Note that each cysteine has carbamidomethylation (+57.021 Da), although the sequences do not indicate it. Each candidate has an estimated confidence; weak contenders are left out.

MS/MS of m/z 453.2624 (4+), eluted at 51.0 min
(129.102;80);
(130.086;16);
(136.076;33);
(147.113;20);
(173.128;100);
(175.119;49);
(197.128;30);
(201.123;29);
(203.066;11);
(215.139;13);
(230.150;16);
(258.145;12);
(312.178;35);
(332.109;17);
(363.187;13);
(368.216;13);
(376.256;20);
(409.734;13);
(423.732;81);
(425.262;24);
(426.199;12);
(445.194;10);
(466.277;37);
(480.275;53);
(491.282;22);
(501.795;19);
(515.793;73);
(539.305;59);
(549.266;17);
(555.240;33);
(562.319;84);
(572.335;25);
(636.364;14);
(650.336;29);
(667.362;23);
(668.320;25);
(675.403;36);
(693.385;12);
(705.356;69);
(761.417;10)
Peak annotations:
ion	m/z
immonium Y	136.076
y1	175.119
y2	312.178
b6++	423.732
y3	425.262
b7++	480.275
b8++	515.793
y4	539.305
b9++	572.335
b10++	636.364
y5-NH3	650.336
y5	667.362
b11++	693.385
ID: RRLEYQLALQNLHR [0.99]
Modified residues: none | Cleavages seen: 8 of 13 | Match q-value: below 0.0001 | Source protein: ATP synthase subunit b (atp5pb, A0A8C4I1W6) | Protein positions: 191-204

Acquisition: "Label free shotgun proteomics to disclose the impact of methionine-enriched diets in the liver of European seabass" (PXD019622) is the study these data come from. This one is from Dicentrarchus labrax. The digesting enzyme was trypsin. Note that the instrument was Q Exactive.